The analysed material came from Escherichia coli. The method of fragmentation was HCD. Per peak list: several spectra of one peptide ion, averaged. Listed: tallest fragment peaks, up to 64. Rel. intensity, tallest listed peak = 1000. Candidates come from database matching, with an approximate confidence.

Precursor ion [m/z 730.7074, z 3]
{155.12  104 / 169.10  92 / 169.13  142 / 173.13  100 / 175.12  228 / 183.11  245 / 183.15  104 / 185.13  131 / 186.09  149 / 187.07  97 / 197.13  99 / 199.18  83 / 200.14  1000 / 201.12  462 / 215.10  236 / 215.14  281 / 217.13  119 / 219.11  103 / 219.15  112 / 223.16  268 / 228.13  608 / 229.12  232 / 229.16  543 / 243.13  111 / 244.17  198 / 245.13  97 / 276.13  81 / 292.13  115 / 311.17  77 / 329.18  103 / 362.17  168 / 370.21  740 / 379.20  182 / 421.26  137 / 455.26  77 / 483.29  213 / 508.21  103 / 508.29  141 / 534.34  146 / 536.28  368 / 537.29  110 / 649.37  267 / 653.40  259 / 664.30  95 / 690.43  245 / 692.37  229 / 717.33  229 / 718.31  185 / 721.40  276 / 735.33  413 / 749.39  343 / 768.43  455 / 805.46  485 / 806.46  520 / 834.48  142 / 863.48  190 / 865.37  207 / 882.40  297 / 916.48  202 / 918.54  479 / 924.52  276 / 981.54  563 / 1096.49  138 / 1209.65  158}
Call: NLTDYGAFVDLGGVDGLLHIT, 0.99
Mods: none
Chemical formula: C99H152N24O32
Bond coverage: 13 of 20
From protein: Small ribosomal subunit protein bS1 (rpsA, P0AG67)
Protein positions: 201-221
Organism: Escherichia coli
Peak identities:
200.14 a2
201.12 int. DL-28
215.10 int. VD
215.14 y2-18
219.11 int. AF
228.13 b2
229.12 int. DL
276.13 int. GAF
292.13 int. YGA
311.17 b3-18
329.18 b3
362.17 int. FVD
370.21 y3
421.26 int. GLLH
483.29 y4
653.40 y6
664.30 b6
718.31 b7-17
735.33 b7
768.43 y7
865.37 b8-17
882.40 b8
924.52 y9
981.54 y10
1096.49 b10
1209.65 y12